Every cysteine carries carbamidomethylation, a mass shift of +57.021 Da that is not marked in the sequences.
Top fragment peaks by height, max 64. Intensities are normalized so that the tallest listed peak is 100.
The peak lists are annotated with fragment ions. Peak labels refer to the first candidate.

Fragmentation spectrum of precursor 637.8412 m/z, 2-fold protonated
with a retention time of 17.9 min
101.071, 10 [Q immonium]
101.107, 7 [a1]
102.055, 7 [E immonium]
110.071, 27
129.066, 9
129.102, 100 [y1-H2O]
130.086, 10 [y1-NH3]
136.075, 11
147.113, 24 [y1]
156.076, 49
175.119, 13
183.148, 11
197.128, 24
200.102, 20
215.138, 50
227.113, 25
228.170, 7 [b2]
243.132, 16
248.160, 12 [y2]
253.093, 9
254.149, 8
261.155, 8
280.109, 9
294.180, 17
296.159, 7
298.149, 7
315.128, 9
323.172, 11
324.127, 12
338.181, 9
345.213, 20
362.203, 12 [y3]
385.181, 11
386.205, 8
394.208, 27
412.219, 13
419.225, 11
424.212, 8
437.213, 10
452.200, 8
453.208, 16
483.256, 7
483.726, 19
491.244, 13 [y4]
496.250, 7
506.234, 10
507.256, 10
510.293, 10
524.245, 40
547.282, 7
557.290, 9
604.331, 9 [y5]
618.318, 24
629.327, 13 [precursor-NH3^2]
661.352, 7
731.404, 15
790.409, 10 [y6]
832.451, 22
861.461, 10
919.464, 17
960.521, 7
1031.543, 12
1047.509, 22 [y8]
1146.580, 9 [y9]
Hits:
- KVEQWIENTK: fairly high, 90%
Chemical formula: C57H91N15O18
Mass error: +0.9 ppm
Explained intensity: 27%
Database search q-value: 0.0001
Neutral mass: 1273.668 Da

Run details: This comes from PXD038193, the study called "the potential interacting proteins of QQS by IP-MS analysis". Taxonomy: Arabidopsis thaliana. The sample: material: anthers; time: flower stage 12-15; genotype: QQS overexpression (35S:QQS-GFP); extract: anti-GFP immunoprecipitation. For digestion, trypsin was used. The measurements used LTQ as the mass spectrometer and HCD for fragmentation.